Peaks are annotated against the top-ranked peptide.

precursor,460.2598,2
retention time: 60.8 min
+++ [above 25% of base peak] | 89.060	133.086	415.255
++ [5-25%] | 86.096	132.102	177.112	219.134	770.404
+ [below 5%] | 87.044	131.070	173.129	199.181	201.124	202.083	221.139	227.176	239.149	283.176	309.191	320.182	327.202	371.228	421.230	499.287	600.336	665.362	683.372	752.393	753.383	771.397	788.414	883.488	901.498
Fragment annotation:
132.102 → y1+
219.134 → y2+
320.182 → y3+
421.230 → y4+
227.176 → b2+
499.287 → b5+
600.336 → b6+
788.414 → b8+
201.124 → y2-H2O+
683.372 → b7-H2O+
770.404 → b8-H2O+
199.181 → a2+
86.096 → immonium L/I
Best match: LLNSATTSL
Confidence: 98%
Other candidates: none
Mods: none; Mass error: +3.1 ppm; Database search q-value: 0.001; Observed mass: 918.505 Da

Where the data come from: Species of origin: Homo sapiens. Conditions of this sample: run type: fraction series; strain: SK-N-MC expressing HLA-A*02:01; material: cells; health: Ewing sarcoma; treatment: untreated; extract: HLA class I peptides (bb7.2 immunoprecipitation); fraction: 7. Undigested sample; no protease applied. Data acquired on Orbitrap Fusion.